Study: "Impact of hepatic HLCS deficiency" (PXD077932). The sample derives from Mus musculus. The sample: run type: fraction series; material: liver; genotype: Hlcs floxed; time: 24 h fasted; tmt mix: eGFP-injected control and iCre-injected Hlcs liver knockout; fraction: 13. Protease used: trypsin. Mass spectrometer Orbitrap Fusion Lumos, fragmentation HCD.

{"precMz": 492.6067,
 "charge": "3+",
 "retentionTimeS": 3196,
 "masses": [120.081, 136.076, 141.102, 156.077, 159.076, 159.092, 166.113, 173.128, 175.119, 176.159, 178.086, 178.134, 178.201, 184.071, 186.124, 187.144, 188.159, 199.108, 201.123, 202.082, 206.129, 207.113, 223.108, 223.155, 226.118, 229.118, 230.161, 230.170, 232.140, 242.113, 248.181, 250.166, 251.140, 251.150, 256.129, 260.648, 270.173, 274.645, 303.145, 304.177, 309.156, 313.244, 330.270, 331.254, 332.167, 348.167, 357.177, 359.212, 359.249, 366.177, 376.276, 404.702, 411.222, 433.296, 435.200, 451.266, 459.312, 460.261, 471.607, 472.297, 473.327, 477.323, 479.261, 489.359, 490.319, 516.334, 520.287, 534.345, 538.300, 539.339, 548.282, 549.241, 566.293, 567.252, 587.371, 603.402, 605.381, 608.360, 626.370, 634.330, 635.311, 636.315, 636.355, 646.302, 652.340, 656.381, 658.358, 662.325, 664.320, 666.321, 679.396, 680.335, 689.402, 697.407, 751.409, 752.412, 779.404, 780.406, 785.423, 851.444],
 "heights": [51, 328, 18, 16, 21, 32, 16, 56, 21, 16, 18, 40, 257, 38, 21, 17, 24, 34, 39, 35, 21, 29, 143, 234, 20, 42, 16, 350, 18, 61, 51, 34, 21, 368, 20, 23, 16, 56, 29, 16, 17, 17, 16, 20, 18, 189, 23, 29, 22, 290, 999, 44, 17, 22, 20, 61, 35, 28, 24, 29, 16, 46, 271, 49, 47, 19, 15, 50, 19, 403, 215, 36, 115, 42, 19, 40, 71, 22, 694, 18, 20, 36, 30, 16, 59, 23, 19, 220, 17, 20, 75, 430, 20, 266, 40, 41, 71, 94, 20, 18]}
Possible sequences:
* HLDLSNVASYK[TMT6plex] (confident, 99%)
Mods: a TMT 6/10/11-plex tag on K11 | Chemical formula: C63[13C]4H107N16[15N]O20 | Precursor error: -0.0 ppm | Intensity explained: 73% | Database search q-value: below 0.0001 | Protein: Protein kinase C and casein kinase substrate in neurons protein 2 (Pacsin2, Q9WVE8) | Protein positions: 254-264 | Stretches of unproven order: H1-L2
Peaks accounted for: 376.276: y1+, 626.370: y3+, 680.335: b6+, 539.339: y2+, 251.150: b2+, 230.170: cleaved tag, 136.076: Imm-Y, 366.177: b3+, 479.261: b4+, 697.407: y4+, 223.155: a2+, 662.325: b6-H2O+, 548.282: b5-H2O+, 348.167: b3-H2O+, 566.293: b5+, 679.396: y4-H2O+, 779.404: b7+, 451.266: a4+, 652.340: a6+, 173.128: int LS-CO, 274.645: b5-H2O++, 229.118: int LD, 751.409: a7+, 201.123: int LS, 184.071: int SN-H2O, 202.082: int SN, 608.360: y3-H2O+, 359.249: y1-NH3+, 159.076: int AS, 538.300: a5+, 270.173: y2++